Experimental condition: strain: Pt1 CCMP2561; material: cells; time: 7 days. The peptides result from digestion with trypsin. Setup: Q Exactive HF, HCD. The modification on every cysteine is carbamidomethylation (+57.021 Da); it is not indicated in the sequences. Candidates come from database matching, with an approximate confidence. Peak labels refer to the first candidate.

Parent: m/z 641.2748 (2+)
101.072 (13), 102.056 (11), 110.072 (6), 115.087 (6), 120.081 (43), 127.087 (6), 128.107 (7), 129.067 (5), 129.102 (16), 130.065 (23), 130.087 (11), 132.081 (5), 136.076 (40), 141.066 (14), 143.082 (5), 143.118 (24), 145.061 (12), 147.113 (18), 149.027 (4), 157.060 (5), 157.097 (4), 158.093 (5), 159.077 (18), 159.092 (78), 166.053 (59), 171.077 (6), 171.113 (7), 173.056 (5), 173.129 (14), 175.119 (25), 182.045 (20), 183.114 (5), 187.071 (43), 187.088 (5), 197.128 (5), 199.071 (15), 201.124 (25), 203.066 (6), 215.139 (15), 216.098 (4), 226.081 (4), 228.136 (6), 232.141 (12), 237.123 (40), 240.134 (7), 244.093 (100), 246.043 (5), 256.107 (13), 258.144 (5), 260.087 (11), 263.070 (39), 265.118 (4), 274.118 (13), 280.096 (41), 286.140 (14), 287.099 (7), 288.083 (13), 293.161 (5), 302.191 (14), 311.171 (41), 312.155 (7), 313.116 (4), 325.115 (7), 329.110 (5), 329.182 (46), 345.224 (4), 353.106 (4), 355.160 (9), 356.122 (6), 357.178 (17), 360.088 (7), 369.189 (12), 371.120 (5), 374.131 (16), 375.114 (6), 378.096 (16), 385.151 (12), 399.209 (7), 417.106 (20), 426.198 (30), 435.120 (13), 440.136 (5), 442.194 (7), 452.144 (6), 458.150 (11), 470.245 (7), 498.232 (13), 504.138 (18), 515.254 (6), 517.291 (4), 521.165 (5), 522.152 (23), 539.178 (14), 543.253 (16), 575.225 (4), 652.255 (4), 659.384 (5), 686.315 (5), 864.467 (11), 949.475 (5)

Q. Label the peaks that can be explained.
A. [(166.05, "y1 +M(ox)"), (280.10, "y2 +N"), (452.14, "y4 +GD"), (539.18, "y5 +S"), (652.26, "y6 +L"), (187.07, "b2 +AD"), (244.09, "b3 +G"), (357.18, "b4 +L"), (543.25, "b5 +W"), (102.06, "y1-CH4SO"), (263.07, "y2-NH3"), (378.10, "y3-NH3"), (435.12, "y4-NH3"), (521.17, "y5-H2O"), (522.15, "y5-NH3"), (226.08, "b3-H2O"), (159.08, "a2"), (216.10, "a3"), (329.18, "a4"), (240.13, "LSG-H2O internal"), (258.14, "LSG internal"), (260.09, "SGD internal"), (286.14, "DGL internal"), (287.10, "GDN internal"), (374.13, "SGDN internal"), (159.09, "imm W")]

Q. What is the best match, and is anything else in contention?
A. ADGLWSLSGDNM(ox) (almost certain)

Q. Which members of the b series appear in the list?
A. b2, b3, b4 and b5.

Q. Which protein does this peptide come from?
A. Ketoreductase domain-containing protein (PTTT1_LOCUS12679, A0A8J9T1X4), residues 258 to 269.